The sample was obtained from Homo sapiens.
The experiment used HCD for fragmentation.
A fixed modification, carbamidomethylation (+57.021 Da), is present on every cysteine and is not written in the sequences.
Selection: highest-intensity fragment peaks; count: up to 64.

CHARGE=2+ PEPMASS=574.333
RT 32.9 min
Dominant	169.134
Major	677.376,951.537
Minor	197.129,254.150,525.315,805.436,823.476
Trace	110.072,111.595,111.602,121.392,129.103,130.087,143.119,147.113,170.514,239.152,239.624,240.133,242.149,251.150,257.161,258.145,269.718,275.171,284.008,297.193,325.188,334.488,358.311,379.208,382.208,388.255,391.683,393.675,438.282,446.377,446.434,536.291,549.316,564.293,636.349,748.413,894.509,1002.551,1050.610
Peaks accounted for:
immonium H: 110.07
y1-H2O: 129.10
y1-NH3: 130.09
y1: 147.11
a2: 169.13
b2: 197.13
internal IQ: 242.15
internal HL: 251.15
b3: 254.15
y2-H2O: 257.16
y2-NH3: 258.15
y2: 275.17
a4: 297.19
b4: 325.19
internal IQH: 379.21
b5: 382.21
y3: 388.26
y4: 525.32
y5-NH3: 636.35
y7: 823.48
y8: 894.51
y9: 951.54
y10: 1050.61
Top candidate: PVGAGIQHLQK
Reliability: very strong
Formula: C51H86N16O14
Explained intensity: 74%
Backbone bonds with an ion: 9 of 10
From protein: Protein PIMREG (PIMREG, Q9BSJ6)
Position in protein: 205-215
Taxon: Homo sapiens
Observed mass: 1146.651 Da
Order not fixed by the main ion series: I6-Q7